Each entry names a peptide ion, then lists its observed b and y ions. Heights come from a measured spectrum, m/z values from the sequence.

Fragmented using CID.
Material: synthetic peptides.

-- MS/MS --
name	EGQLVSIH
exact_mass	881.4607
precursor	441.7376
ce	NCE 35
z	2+
#1 m_z: 156.077 | I: 4 | ion: y(1)
#2 m_z: 269.161 | I: 4 | ion: y(2)
#3 m_z: 315.130 | I: 3 | ion: b(3)
#4 m_z: 348.706 | I: 3 | ion: y(6)++
#5 m_z: 356.193 | I: 100 | ion: y(3)
#6 m_z: 377.216 | I: 2 | ion: y(7)++
#7 m_z: 428.214 | I: 5 | ion: b(4)
#8 m_z: 455.261 | I: 29 | ion: y(4)
#9 m_z: 527.282 | I: 6 | ion: b(5)
#10 m_z: 568.345 | I: 13 | ion: y(5)
#11 m_z: 696.404 | I: 1 | ion: y(6)

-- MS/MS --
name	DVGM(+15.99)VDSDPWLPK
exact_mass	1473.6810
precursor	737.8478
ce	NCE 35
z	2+
#1 m_z: 244.166 | I: 44 | ion: y(2)
#2 m_z: 272.124 | I: 5 | ion: b(3)
#3 m_z: 357.250 | I: 9 | ion: y(3)
#4 m_z: 419.159 | I: 21 | ion: b(4)
#5 m_z: 421.724 | I: 1 | ion: y(7)++
#6 m_z: 518.228 | I: 21 | ion: b(5)
#7 m_z: 543.329 | I: 3 | ion: y(4)
#8 m_z: 602.289 | I: 12 | ion: y(10)++
#9 m_z: 630.800 | I: 60 | ion: y(11)++
#10 m_z: 633.255 | I: 15 | ion: b(6)
#11 m_z: 640.382 | I: 40 | ion: y(5)
#12 m_z: 680.334 | I: 11 | ion: y(12)++
#13 m_z: 720.287 | I: 52 | ion: b(7)
#14 m_z: 755.409 | I: 9 | ion: y(6)
#15 m_z: 835.314 | I: 23 | ion: b(8)
#16 m_z: 842.441 | I: 17 | ion: y(7)
#17 m_z: 957.468 | I: 49 | ion: y(8)
#18 m_z: 1056.536 | I: 32 | ion: y(9)
#19 m_z: 1118.446 | I: 10 | ion: b(10)
#20 m_z: 1203.571 | I: 2 | ion: y(10)
#21 m_z: 1231.530 | I: 100 | ion: b(11)
#22 m_z: 1260.593 | I: 4 | ion: y(11)
#23 m_z: 1328.583 | I: 3 | ion: b(12)

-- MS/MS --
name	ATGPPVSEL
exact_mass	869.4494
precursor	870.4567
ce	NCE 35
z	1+
#1 m_z: 327.166 | I: 1 | ion: b(4)
#2 m_z: 424.219 | I: 2 | ion: b(5)
#3 m_z: 523.287 | I: 45 | ion: b(6)
#4 m_z: 544.298 | I: 10 | ion: y(5)
#5 m_z: 610.320 | I: 24 | ion: b(7)
#6 m_z: 641.350 | I: 100 | ion: y(6)
#7 m_z: 698.372 | I: 96 | ion: y(7)
#8 m_z: 739.362 | I: 60 | ion: b(8)
#9 m_z: 799.420 | I: 3 | ion: y(8)

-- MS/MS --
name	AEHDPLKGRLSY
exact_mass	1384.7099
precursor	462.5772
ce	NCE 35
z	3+
#1 m_z: 182.081 | I: 3 | ion: y(1)
#2 m_z: 201.087 | I: 6 | ion: b(2)
#3 m_z: 269.113 | I: 2 | ion: y(2)
#4 m_z: 338.146 | I: 3 | ion: b(3)
#5 m_z: 362.211 | I: 14 | ion: y(6)++
#6 m_z: 382.197 | I: 2 | ion: y(3)
#7 m_z: 396.206 | I: 47 | ion: b(7)++
#8 m_z: 418.753 | I: 8 | ion: y(7)++
#9 m_z: 453.173 | I: 100 | ion: b(4)
#10 m_z: 467.279 | I: 21 | ion: y(8)++
#11 m_z: 502.767 | I: 1 | ion: b(9)++
#12 m_z: 524.793 | I: 8 | ion: y(9)++
#13 m_z: 538.298 | I: 1 | ion: y(4)
#14 m_z: 550.226 | I: 2 | ion: b(5)
#15 m_z: 593.322 | I: 52 | ion: y(10)++
#16 m_z: 595.320 | I: 35 | ion: y(5)
#17 m_z: 602.825 | I: 4 | ion: b(11)++
#18 m_z: 657.844 | I: 6 | ion: y(11)++
#19 m_z: 663.310 | I: 8 | ion: b(6)
#20 m_z: 723.415 | I: 32 | ion: y(6)
#21 m_z: 836.499 | I: 5 | ion: y(7)
#22 m_z: 933.552 | I: 5 | ion: y(8)

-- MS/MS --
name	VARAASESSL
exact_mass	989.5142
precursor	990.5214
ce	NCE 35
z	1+
#1 m_z: 327.214 | I: 22 | ion: b(3)
#2 m_z: 398.251 | I: 7 | ion: b(4)
#3 m_z: 469.288 | I: 3 | ion: b(5)
#4 m_z: 522.241 | I: 5 | ion: y(5)
#5 m_z: 556.320 | I: 16 | ion: b(6)
#6 m_z: 593.278 | I: 1 | ion: y(6)
#7 m_z: 664.315 | I: 3 | ion: y(7)
#8 m_z: 685.363 | I: 100 | ion: b(7)
#9 m_z: 772.395 | I: 18 | ion: b(8)
#10 m_z: 820.416 | I: 27 | ion: y(8)
#11 m_z: 859.427 | I: 47 | ion: b(9)
#12 m_z: 891.453 | I: 5 | ion: y(9)

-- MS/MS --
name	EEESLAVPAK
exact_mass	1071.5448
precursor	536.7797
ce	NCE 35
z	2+
#1 m_z: 218.150 | I: 2 | ion: y(2)
#2 m_z: 259.092 | I: 3 | ion: b(2)
#3 m_z: 315.203 | I: 100 | ion: y(3)
#4 m_z: 388.135 | I: 2 | ion: b(3)
#5 m_z: 407.737 | I: 2 | ion: y(8)++
#6 m_z: 414.271 | I: 46 | ion: y(4)
#7 m_z: 472.258 | I: 2 | ion: y(9)++
#8 m_z: 475.167 | I: 2 | ion: b(4)
#9 m_z: 485.308 | I: 57 | ion: y(5)
#10 m_z: 588.251 | I: 3 | ion: b(5)
#11 m_z: 598.392 | I: 8 | ion: y(6)
#12 m_z: 659.288 | I: 6 | ion: b(6)
#13 m_z: 685.424 | I: 9 | ion: y(7)
#14 m_z: 758.357 | I: 11 | ion: b(7)
#15 m_z: 814.467 | I: 8 | ion: y(8)
#16 m_z: 926.447 | I: 2 | ion: b(9)

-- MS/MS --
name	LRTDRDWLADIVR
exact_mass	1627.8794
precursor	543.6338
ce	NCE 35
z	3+
#1 m_z: 175.119 | I: 11 | ion: y(1)
#2 m_z: 186.124 | I: 1 | ion: b(3)++
#3 m_z: 270.192 | I: 5 | ion: b(2)
#4 m_z: 274.187 | I: 6 | ion: y(2)
#5 m_z: 321.688 | I: 12 | ion: b(5)++
#6 m_z: 343.713 | I: 13 | ion: y(6)++
#7 m_z: 371.240 | I: 4 | ion: b(3)
#8 m_z: 379.201 | I: 61 | ion: b(6)++
#9 m_z: 387.271 | I: 53 | ion: y(3)
#10 m_z: 436.753 | I: 4 | ion: y(7)++
#11 m_z: 472.241 | I: 15 | ion: b(7)++
#12 m_z: 486.267 | I: 45 | ion: b(4)
#13 m_z: 494.267 | I: 15 | ion: y(8)++
#14 m_z: 502.298 | I: 16 | ion: y(4)
#15 m_z: 528.783 | I: 28 | ion: b(8)++
#16 m_z: 564.301 | I: 7 | ion: b(9)++
#17 m_z: 572.317 | I: 36 | ion: y(9)++
#18 m_z: 573.336 | I: 39 | ion: y(5)
#19 m_z: 621.815 | I: 100 | ion: b(10)++
#20 m_z: 629.831 | I: 5 | ion: y(10)++
#21 m_z: 642.368 | I: 6 | ion: b(5)
#22 m_z: 678.357 | I: 45 | ion: b(11)++
#23 m_z: 680.354 | I: 34 | ion: y(11)++
#24 m_z: 686.420 | I: 13 | ion: y(6)
#25 m_z: 727.891 | I: 47 | ion: b(12)++
#26 m_z: 757.395 | I: 14 | ion: b(6)
#27 m_z: 758.405 | I: 5 | ion: y(12)++
#28 m_z: 872.499 | I: 26 | ion: y(7)
#29 m_z: 987.526 | I: 3 | ion: y(8)

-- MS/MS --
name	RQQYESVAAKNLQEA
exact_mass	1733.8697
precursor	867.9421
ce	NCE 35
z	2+
#1 m_z: 285.167 | I: 2 | ion: b(2)
#2 m_z: 347.156 | I: 4 | ion: y(3)
#3 m_z: 413.226 | I: 4 | ion: b(3)
#4 m_z: 446.220 | I: 1 | ion: b(7)++
#5 m_z: 460.240 | I: 3 | ion: y(4)
#6 m_z: 481.738 | I: 2 | ion: b(8)++
#7 m_z: 517.257 | I: 1 | ion: b(9)++
#8 m_z: 574.283 | I: 4 | ion: y(5)
#9 m_z: 576.289 | I: 9 | ion: b(4)
#10 m_z: 581.304 | I: 3 | ion: b(10)++
#11 m_z: 638.326 | I: 15 | ion: b(11)++
#12 m_z: 694.868 | I: 15 | ion: b(12)++
#13 m_z: 702.378 | I: 27 | ion: y(6)
#14 m_z: 705.331 | I: 39 | ion: b(5)
#15 m_z: 725.862 | I: 7 | ion: y(13)++
#16 m_z: 758.897 | I: 18 | ion: b(13)++
#17 m_z: 773.415 | I: 20 | ion: y(7)
#18 m_z: 789.892 | I: 1 | ion: y(14)++
#19 m_z: 792.363 | I: 17 | ion: b(6)
#20 m_z: 823.418 | I: 60 | ion: b(14)++
#21 m_z: 844.452 | I: 26 | ion: y(8)
#22 m_z: 891.432 | I: 59 | ion: b(7)
#23 m_z: 943.521 | I: 4 | ion: y(9)
#24 m_z: 962.469 | I: 70 | ion: b(8)
#25 m_z: 1030.553 | I: 15 | ion: y(10)
#26 m_z: 1033.506 | I: 100 | ion: b(9)
#27 m_z: 1159.595 | I: 2 | ion: y(11)
#28 m_z: 1161.601 | I: 59 | ion: b(10)
#29 m_z: 1275.644 | I: 14 | ion: b(11)
#30 m_z: 1388.728 | I: 15 | ion: b(12)

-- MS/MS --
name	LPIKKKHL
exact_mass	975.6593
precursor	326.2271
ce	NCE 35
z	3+
#1 m_z: 211.144 | I: 1 | ion: b(2)
#2 m_z: 327.227 | I: 1 | ion: y(5)++
#3 m_z: 383.769 | I: 9 | ion: y(6)++
#4 m_z: 423.290 | I: 6 | ion: b(7)++
#5 m_z: 432.295 | I: 100 | ion: y(7)++

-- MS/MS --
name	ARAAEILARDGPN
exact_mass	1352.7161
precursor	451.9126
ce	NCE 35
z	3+
#1 m_z: 133.061 | I: 2 | ion: y(1)
#2 m_z: 230.114 | I: 17 | ion: y(2)
#3 m_z: 250.135 | I: 1 | ion: b(5)++
#4 m_z: 287.135 | I: 2 | ion: y(3)
#5 m_z: 306.677 | I: 19 | ion: b(6)++
#6 m_z: 315.154 | I: 11 | ion: y(6)++
#7 m_z: 363.219 | I: 63 | ion: b(7)++
#8 m_z: 370.220 | I: 2 | ion: b(4)
#9 m_z: 371.696 | I: 33 | ion: y(7)++
#10 m_z: 398.737 | I: 28 | ion: b(8)++
#11 m_z: 402.162 | I: 11 | ion: y(4)
#12 m_z: 428.238 | I: 10 | ion: y(8)++
#13 m_z: 476.788 | I: 31 | ion: b(9)++
#14 m_z: 499.262 | I: 13 | ion: b(5)
#15 m_z: 528.278 | I: 2 | ion: y(10)++
#16 m_z: 534.301 | I: 10 | ion: b(10)++
#17 m_z: 558.263 | I: 19 | ion: y(5)
#18 m_z: 562.812 | I: 100 | ion: b(11)++
#19 m_z: 563.796 | I: 12 | ion: y(11)++
#20 m_z: 611.339 | I: 16 | ion: b(12)++
#21 m_z: 612.346 | I: 62 | ion: b(6)
#22 m_z: 629.300 | I: 58 | ion: y(6)
#23 m_z: 641.847 | I: 3 | ion: y(12)++
#24 m_z: 725.430 | I: 7 | ion: b(7)
#25 m_z: 742.384 | I: 9 | ion: y(7)

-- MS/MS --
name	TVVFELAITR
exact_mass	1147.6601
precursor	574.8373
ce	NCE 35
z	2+
#1 m_z: 175.119 | I: 5 | ion: y(1)
#2 m_z: 201.123 | I: 28 | ion: b(2)
#3 m_z: 276.167 | I: 21 | ion: y(2)
#4 m_z: 287.190 | I: 5 | ion: y(5)++
#5 m_z: 300.192 | I: 16 | ion: b(3)
#6 m_z: 389.251 | I: 39 | ion: y(3)
#7 m_z: 425.245 | I: 2 | ion: y(7)++
#8 m_z: 447.260 | I: 10 | ion: b(4)
#9 m_z: 460.288 | I: 33 | ion: y(4)
#10 m_z: 474.779 | I: 23 | ion: y(8)++
#11 m_z: 524.313 | I: 3 | ion: y(9)++
#12 m_z: 689.387 | I: 14 | ion: b(6)
#13 m_z: 702.414 | I: 23 | ion: y(6)
#14 m_z: 760.424 | I: 22 | ion: b(7)
#15 m_z: 849.483 | I: 60 | ion: y(7)
#16 m_z: 873.508 | I: 15 | ion: b(8)
#17 m_z: 948.551 | I: 100 | ion: y(8)
#18 m_z: 974.556 | I: 9 | ion: b(9)

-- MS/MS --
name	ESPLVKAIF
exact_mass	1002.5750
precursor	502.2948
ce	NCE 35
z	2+
#1 m_z: 166.086 | I: 46 | ion: y(1)
#2 m_z: 217.082 | I: 5 | ion: b(2)
#3 m_z: 279.170 | I: 28 | ion: y(2)
#4 m_z: 314.135 | I: 1 | ion: b(3)
#5 m_z: 350.207 | I: 2 | ion: y(3)
#6 m_z: 363.213 | I: 6 | ion: b(7)++
#7 m_z: 394.257 | I: 100 | ion: y(7)++
#8 m_z: 419.755 | I: 33 | ion: b(8)++
#9 m_z: 427.219 | I: 2 | ion: b(4)
#10 m_z: 437.773 | I: 2 | ion: y(8)++
#11 m_z: 478.302 | I: 68 | ion: y(4)
#12 m_z: 526.287 | I: 4 | ion: b(5)
#13 m_z: 577.371 | I: 9 | ion: y(5)
#14 m_z: 654.382 | I: 2 | ion: b(6)
#15 m_z: 690.455 | I: 2 | ion: y(6)
#16 m_z: 725.419 | I: 3 | ion: b(7)
#17 m_z: 787.508 | I: 18 | ion: y(7)
#18 m_z: 838.503 | I: 22 | ion: b(8)